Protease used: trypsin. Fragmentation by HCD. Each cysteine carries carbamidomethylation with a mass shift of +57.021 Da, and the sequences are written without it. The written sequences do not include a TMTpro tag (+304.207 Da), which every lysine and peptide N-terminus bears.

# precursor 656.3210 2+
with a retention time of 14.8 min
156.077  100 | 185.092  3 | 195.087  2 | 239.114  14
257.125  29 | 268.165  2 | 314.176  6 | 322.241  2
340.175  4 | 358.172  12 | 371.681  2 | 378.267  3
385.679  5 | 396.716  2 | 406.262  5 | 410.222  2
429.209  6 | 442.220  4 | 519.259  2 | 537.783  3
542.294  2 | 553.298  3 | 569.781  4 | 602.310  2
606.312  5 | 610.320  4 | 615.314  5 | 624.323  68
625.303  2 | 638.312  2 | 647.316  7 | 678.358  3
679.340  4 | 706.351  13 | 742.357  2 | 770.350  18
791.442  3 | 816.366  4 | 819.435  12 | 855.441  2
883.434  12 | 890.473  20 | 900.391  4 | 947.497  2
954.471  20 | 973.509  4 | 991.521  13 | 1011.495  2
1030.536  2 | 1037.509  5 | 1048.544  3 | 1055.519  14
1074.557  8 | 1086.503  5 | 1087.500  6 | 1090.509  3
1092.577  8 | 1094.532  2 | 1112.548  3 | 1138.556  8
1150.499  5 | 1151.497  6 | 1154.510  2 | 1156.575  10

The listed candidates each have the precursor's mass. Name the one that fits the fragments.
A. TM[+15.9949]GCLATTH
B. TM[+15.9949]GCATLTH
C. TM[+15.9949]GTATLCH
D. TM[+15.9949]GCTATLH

Option A, TM[+15.9949]GCLATTH. b and y ions that find a matching peak: 13 for A, 9 for B, 6 for C and 7 for D.

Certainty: almost certain
Peak assignments: 156.077 y1, 624.323 precursor-64^2, 257.125 y2, 890.473 b6-64, 954.471 b6, 770.350 b4, 239.114 y2-18, 1055.519 b7, 991.521 b7-64, 706.351 b4-64, 819.435 b5-64, 883.434 b5, 358.172 y3, 1156.575 b8, 1138.556 b8-18, 647.316 precursor-18^2, 429.209 y4, 406.262 b1, 1037.509 b7-18, 610.320 b3, 378.267 a1, 553.298 b2, 742.357 a4, 855.441 a5, 542.294 y5